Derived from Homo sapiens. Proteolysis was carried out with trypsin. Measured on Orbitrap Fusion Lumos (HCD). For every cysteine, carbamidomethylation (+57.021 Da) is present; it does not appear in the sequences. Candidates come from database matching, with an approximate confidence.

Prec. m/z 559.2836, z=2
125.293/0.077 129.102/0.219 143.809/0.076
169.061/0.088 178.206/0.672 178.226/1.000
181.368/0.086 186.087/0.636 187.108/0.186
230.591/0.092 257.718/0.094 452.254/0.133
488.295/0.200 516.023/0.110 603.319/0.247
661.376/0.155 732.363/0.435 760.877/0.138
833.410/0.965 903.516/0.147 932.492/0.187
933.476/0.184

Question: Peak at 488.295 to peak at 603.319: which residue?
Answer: gap=115.024; residue=aspartate (D); residue mass=115.027

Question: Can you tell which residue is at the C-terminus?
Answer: R, arginine.

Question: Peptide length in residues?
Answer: The peptide has 9 residues.

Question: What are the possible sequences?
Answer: ANVTEDAK(gg)R, 99%

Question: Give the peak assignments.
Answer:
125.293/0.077 [n/a] 129.102/0.219 [n/a] 143.809/0.076 [n/a]
169.061/0.088 [b(2)-NH3] 178.206/0.672 [n/a] 178.226/1.000 [n/a]
181.368/0.086 [n/a] 186.087/0.636 [b(2)] 187.108/0.186 [n/a]
230.591/0.092 [n/a] 257.718/0.094 [n/a] 452.254/0.133 [n/a]
488.295/0.200 [y(3)] 516.023/0.110 [n/a] 603.319/0.247 [y(4)]
661.376/0.155 [n/a] 732.363/0.435 [y(5)] 760.877/0.138 [n/a]
833.410/0.965 [y(6)] 903.516/0.147 [n/a] 932.492/0.187 [n/a]
933.476/0.184 [n/a]

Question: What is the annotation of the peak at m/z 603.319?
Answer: m/z 603.319 is assigned as y(4), that is, the last 4 residues (DAKR), charge 1+.

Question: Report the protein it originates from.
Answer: E3 ubiquitin-protein ligase RNF213 (RNF213, Q63HN8), residues 1072 to 1080.

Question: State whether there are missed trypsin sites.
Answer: There are none.